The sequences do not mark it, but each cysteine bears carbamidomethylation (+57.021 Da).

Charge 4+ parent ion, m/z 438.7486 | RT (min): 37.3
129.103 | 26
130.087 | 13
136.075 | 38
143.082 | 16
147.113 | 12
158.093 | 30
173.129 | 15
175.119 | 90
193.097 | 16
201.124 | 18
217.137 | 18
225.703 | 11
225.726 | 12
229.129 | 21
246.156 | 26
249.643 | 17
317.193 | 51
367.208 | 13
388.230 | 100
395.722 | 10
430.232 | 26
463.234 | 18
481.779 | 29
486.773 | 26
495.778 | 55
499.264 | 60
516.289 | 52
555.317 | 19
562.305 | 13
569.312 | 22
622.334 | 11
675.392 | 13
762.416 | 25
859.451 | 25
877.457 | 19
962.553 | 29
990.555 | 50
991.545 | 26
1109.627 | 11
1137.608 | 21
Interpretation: SGLHARPASLFVQAAAR (0.99)
Formula: C77H126N26O21 | Precursor error: +3.5 ppm | Intensity explained: 76% | Bonds covered: 10 of 16 | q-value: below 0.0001 | Measured neutral mass: 1750.965 Da
Peak labels: 175.119 (y1), 246.156 (y2), 317.193 (y3), 388.230 (y4), 516.289 (y5), 762.416 (y7), 962.553 (y9), 481.779 (y9^2), 622.334 (b6), 395.722 (b8^2), 877.457 (b9), 990.555 (b10), 495.778 (b10^2), 1137.608 (b11), 569.312 (b11^2), 158.093 (y1-17), 229.129 (y2-17), 499.264 (y5-17), 859.451 (b9-18), 430.232 (b9-18^2), 486.773 (b10-18^2), 1109.627 (a11), 143.082 (internal AA), 173.129 (internal SL-28), 201.124 (internal SL)

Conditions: The sample was taken from Streptomyces peucetius subsp. caesius. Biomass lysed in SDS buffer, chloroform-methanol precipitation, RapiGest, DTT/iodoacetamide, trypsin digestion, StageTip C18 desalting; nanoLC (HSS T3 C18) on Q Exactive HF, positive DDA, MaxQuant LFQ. The digesting enzyme was trypsin. Note that the data were acquired on Q Exactive HF with HCD fragmentation.